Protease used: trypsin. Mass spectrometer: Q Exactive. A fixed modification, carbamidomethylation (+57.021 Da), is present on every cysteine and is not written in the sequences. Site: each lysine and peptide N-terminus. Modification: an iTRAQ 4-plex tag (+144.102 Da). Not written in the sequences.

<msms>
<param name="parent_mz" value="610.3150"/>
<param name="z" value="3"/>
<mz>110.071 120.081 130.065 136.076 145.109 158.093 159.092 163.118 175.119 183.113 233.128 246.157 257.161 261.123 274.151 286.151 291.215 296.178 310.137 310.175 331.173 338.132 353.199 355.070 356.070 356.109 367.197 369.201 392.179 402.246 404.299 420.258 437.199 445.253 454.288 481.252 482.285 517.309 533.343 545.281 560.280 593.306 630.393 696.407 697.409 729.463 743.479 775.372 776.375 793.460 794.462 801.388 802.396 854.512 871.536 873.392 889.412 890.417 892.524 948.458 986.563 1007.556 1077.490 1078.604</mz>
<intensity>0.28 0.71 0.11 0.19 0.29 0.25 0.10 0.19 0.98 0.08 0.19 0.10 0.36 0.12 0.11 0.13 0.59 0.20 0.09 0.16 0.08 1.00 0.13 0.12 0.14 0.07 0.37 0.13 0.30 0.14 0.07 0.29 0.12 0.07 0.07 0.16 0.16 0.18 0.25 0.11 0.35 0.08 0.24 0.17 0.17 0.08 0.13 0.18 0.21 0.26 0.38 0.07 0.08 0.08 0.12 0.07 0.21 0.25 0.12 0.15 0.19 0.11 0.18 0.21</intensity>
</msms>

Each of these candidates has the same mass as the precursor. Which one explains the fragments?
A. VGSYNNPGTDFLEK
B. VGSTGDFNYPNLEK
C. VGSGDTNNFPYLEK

VGSGDTNNFPYLEK, candidate C. Matched b and y ions by option: 3 for A, 3 for B and 9 for C.

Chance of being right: 99%
Fragment assignments:
| m/z | ion |
|---|---|
| 120.081 | imm(F) |
| 291.215 | y1 |
| 560.280 | b5 |
| 420.258 | y2 |
| 145.109 | cleaved tag |
| 793.460 | y5 |
| 533.343 | y3 |
| 889.412 | b8 |
| 136.076 | imm(Y) |
| 775.372 | b7 |
| 696.407 | y4 |
| 402.246 | y2-H2O |
| 445.253 | b4 |